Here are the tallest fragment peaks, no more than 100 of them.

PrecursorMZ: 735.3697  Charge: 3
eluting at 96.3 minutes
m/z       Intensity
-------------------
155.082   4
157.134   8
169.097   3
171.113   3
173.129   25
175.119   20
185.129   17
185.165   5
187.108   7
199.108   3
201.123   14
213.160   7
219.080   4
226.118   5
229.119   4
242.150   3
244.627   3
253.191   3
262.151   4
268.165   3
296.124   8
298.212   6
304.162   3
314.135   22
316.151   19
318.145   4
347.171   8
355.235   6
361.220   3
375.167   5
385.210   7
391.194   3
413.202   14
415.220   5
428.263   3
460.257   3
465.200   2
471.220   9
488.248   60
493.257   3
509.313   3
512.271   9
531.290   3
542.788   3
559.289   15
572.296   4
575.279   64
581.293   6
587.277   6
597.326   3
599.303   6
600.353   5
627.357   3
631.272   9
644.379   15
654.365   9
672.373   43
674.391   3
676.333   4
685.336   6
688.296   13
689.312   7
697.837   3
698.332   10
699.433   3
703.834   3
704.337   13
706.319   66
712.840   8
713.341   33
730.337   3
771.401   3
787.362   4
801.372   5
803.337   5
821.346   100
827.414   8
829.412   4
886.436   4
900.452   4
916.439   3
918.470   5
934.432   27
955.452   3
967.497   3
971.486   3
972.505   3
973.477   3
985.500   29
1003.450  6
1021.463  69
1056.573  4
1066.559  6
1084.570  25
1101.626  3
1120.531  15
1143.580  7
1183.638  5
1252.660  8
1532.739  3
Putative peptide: LAIGPGYPTDVVSLDMSPSER, probability 99%
Modifications: none
Chemical formula: C96H154N24O33S
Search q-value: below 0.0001
Protein match: Fructose-1,6-bisphosphatase (Pden_1876, A1B377)
Taxon: Paracoccus denitrificans
Residues the ladder does not order: L1-A2, P5-G6, P8-D10
Annotated peaks:
175.119: y1
304.162: y2
391.194: y3
488.248: y4
244.627: y4^2
575.279: y5
706.319: y6
821.346: y7
934.432: y8
1021.463: y9
1120.531: y10
1532.739: y14
185.129: b2
298.212: b3
355.235: b4
509.313: b6
672.373: b7
985.500: b10
1084.570: b11
1183.638: b12
471.220: y4-NH3
803.337: y7-H2O
1003.450: y9-H2O
916.439: y17-H2O^2
654.365: b7-H2O
967.497: b10-H2O
1066.559: b11-H2O
1252.660: b13-H2O
157.134: a2
644.379: a7
1056.573: a11
155.082: internal GP
169.097: internal VS-H2O
171.113: internal IG
173.129: internal SL-CO
187.108: internal VS
199.108: internal PT
201.123: internal SL
219.080: internal MS
229.119: internal LD
242.150: internal AIG
268.165: internal IGP
296.124: internal PTD-H2O
314.135: internal PTD
316.151: internal TDV
318.145: internal PGY
375.167: internal GPGY
413.202: internal PTDV
415.220: internal TDVV
512.271: internal PTDVV
599.303: internal PTDVVS
631.272: internal PGYPTD

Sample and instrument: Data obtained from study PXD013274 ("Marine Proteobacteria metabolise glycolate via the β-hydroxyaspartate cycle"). Sample: Paracoccus denitrificans PD1222. The digest was prepared with trypsin. The instrument was Q Exactive.